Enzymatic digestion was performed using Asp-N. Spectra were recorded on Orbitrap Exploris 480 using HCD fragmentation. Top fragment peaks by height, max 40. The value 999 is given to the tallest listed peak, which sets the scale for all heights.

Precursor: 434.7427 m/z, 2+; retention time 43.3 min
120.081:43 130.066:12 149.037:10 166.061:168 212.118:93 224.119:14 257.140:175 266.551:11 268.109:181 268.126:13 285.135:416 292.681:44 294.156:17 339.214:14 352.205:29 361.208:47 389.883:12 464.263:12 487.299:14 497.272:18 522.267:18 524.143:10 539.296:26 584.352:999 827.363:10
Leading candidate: FHALRQP
Confidence: 0.50
Runners-up: other (0.50)
What each peak is:
120.081 43 imm. F
130.066 12 ?
149.037 10 ?
166.061 168 ?
212.118 93 ?
224.119 14 ?
257.140 175 a2
266.551 11 ?
268.109 181 ?
268.126 13 ?
285.135 416 b2
292.681 44 y5^2
294.156 17 ?
339.214 14 ?
352.205 29 ?
361.208 47 y6^2
389.883 12 ?
464.263 12 ?
487.299 14 ?
497.272 18 ?
522.267 18 ?
524.143 10 ?
539.296 26 ?
584.352 999 y5
827.363 10 ?